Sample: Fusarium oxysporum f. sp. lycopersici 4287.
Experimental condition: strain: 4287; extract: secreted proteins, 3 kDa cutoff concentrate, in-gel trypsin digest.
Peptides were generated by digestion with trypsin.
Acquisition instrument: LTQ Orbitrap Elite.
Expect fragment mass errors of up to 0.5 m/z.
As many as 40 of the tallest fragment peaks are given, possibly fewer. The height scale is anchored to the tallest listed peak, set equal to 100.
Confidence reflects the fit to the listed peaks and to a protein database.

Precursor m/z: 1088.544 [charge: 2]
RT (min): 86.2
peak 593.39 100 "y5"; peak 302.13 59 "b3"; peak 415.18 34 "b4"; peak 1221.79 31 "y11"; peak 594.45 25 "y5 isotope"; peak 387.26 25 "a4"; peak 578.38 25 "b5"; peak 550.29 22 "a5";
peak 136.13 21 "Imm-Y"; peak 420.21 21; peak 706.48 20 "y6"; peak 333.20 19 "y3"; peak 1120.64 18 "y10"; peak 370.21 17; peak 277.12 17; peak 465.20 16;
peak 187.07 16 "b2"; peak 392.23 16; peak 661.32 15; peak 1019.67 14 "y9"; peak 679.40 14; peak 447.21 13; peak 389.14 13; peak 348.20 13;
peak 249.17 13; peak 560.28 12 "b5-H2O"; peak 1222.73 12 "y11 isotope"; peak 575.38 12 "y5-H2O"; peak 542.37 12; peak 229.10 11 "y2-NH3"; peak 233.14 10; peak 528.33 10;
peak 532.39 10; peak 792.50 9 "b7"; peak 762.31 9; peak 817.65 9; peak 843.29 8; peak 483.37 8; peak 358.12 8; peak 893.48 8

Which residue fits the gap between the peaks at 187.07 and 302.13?
The residue matching the gap of 115.06 is aspartate (D), residue mass 115.03.

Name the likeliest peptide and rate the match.
1) GEDLYITYTTGQQLPYSVK [very high, 99%]

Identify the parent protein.
Late sexual development protein (FOXG_13854, A0A0J9VWV5), residues 279 to 297.